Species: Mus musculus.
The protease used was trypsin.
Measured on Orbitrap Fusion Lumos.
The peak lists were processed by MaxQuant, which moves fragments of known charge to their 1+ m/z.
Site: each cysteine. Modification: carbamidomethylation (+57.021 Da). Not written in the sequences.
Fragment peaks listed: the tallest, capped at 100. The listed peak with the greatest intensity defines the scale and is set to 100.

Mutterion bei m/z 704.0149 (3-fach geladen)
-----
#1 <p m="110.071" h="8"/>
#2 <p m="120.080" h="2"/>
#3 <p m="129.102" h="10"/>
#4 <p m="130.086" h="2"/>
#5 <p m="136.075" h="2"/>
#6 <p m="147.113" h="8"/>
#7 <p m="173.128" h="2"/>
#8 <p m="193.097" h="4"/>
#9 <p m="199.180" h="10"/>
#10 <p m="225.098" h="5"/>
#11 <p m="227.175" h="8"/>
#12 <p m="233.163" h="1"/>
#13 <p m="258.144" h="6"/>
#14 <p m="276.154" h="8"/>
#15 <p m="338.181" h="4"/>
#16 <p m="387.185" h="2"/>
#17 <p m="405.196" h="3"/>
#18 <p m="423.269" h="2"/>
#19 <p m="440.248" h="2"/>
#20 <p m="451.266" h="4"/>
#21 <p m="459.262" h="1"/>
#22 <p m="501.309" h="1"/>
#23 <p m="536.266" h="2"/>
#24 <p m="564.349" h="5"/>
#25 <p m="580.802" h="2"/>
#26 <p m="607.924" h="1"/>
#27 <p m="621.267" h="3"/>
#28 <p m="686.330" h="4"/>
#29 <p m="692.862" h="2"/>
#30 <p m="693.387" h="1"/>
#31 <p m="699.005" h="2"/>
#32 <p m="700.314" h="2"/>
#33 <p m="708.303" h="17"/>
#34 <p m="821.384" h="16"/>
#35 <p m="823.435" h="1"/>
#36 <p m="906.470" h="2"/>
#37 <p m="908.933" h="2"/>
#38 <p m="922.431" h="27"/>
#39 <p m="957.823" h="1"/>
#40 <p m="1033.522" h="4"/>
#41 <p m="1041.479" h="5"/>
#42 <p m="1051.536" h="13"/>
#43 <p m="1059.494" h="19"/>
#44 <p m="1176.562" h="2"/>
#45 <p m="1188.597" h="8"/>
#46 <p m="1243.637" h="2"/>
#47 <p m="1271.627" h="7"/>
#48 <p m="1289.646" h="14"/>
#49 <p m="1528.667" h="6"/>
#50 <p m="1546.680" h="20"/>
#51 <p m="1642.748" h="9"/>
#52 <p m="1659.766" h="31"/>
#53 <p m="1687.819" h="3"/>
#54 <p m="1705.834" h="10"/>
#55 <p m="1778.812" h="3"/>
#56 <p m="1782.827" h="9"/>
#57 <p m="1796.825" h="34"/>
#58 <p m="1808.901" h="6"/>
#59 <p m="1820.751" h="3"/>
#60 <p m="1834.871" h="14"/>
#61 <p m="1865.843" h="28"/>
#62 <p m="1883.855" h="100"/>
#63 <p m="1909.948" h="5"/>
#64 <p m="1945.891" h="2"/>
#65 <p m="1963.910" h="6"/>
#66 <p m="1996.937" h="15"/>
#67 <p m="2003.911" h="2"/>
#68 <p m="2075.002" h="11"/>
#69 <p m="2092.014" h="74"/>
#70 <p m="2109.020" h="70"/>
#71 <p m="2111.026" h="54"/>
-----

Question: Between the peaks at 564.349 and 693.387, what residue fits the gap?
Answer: The peaks are 129.038 apart, matching glutamate (E) with residue mass 129.043.

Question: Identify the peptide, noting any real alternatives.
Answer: LLSHLEETQHTISTDEEK - 0.99

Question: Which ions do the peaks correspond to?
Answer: {"H immonium": 110.071, "y1-H2O": 129.102, "y1-NH3": 130.086, "y1": 147.113, "a2": 199.180, "int(SH)": 225.098, "b2": 227.175, "y2-H2O": 258.144, "y2": 276.154, "int(LSH)": 338.181, "y3-H2O": 387.185, "y3": 405.196, "a4": 423.269, "b4": 451.266, "b5": 564.349, "y5": 621.267, "b12-H2O 2+": 692.862, "b6": 693.387, "y12-H2O 2+": 700.314, "y6": 708.303, "y7": 821.384, "b16-H2O 2+": 908.933, "y8": 922.431, "b9-H2O": 1033.522, "y9-H2O": 1041.479, "b9": 1051.536, "y9": 1059.494, "b10": 1188.597, "b11-H2O": 1271.627, "b11": 1289.646, "y13-H2O": 1528.667, "y13": 1546.680, "y14-NH3": 1642.748, "y14": 1659.766, "b15-H2O": 1687.819, "b15": 1705.834, "y15-H2O": 1778.812, "y15": 1796.825, "b16": 1834.871, "y16-H2O": 1865.843, "y16": 1883.855, "b17-H2O": 1945.891, "b17": 1963.910, "y17": 1996.937}